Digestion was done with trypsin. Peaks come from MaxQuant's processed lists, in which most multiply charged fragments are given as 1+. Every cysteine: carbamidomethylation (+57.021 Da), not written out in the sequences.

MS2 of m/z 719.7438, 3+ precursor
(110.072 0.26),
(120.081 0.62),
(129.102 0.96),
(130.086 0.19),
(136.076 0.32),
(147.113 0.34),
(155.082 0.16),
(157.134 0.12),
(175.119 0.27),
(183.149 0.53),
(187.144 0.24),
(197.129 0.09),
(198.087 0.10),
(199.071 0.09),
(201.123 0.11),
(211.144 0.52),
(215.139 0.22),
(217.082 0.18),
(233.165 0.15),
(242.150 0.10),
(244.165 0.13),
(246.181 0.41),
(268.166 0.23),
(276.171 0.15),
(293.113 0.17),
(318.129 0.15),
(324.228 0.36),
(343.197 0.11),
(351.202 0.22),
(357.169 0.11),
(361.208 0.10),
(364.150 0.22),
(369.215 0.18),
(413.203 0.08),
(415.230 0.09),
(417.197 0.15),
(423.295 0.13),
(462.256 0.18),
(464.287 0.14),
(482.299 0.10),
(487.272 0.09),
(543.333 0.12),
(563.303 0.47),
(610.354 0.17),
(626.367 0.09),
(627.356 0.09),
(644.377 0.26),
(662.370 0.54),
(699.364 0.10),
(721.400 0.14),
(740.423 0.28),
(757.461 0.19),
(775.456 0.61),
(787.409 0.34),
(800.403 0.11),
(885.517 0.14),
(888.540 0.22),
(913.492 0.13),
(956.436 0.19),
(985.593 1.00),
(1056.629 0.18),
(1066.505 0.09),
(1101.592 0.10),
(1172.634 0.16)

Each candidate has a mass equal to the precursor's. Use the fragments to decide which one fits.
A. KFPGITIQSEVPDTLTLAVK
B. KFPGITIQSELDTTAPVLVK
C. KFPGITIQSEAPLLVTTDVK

The answer is C. Matches (b and y ions) = 9 for A, 9 for B and 17 for C.

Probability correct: 0.99
Explained peaks: {"120.081": "F immonium", "129.102": "y1-H2O", "130.086": "y1-NH3", "147.113": "y1", "155.082": "int(PG)", "183.149": "int(PL-CO)", "187.144": "int(IT-CO)", "197.129": "int(IT-H2O)", "199.071": "int(SE-H2O)", "201.123": "int(VT)", "211.144": "int(PL)", "215.139": "int(IT)", "217.082": "int(SE)", "242.150": "int(IQ)", "246.181": "y2", "268.166": "int(PGI)", "276.171": "b2", "318.129": "int(TTD)", "324.228": "int(PLL)", "343.197": "y3-H2O", "361.208": "y3", "369.215": "int(PGIT)", "415.230": "int(FPGI)", "417.197": "int(VTTD)", "423.295": "int(PLLV)", "462.256": "y4", "482.299": "int(PGITI)", "543.333": "b5", "563.303": "y5", "610.354": "int(PGITIQ)", "626.367": "b6-H2O", "644.377": "b6", "662.370": "y6", "757.461": "b7", "775.456": "y7", "885.517": "b8", "888.540": "y8", "985.593": "y9", "1056.629": "y10", "1101.592": "b10", "1172.634": "b11"}